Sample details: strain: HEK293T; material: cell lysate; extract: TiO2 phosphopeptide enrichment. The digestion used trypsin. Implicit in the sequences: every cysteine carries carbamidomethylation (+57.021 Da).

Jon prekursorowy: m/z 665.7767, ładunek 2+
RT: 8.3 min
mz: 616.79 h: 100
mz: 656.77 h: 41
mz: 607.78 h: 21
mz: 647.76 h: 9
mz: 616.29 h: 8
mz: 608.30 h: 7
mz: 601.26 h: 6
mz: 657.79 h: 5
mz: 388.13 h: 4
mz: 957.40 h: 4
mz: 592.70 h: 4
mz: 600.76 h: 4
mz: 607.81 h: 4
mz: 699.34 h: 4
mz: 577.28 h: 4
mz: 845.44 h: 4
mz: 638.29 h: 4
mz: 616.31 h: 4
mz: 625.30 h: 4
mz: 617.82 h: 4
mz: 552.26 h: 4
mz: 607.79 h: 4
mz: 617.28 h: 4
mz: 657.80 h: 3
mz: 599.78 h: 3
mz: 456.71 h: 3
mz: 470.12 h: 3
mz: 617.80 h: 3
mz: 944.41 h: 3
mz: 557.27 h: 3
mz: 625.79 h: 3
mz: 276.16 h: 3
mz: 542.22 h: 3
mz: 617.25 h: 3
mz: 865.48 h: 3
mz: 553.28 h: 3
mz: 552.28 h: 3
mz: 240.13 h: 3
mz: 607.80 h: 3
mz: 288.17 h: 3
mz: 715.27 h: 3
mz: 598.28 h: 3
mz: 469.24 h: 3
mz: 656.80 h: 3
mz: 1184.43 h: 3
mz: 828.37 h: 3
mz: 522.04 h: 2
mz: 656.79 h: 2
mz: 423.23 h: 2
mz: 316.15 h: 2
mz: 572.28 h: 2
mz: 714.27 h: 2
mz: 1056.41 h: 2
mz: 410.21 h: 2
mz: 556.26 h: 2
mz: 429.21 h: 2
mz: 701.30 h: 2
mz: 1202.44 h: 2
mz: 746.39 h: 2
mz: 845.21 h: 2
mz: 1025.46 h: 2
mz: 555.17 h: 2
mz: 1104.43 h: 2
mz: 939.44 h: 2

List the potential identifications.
{"EEETKGDS(+79.97)VEK": "98%"}

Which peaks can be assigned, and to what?
p-98^2 (616.79) | p-18^2 (656.77) | y6-98 (616.29) | b3 (388.13) | y8-98 (845.44) | y10-98^2 (552.26) | b5 (617.28) | y4 (542.22) | b10 (1184.43) | y8-98^2 (423.23) | y6 (714.27)

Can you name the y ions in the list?
y4 and y6.

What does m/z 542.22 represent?
The annotation at m/z 542.22 is y4, which stands for the last 4 residues (SVEK), charge 1+.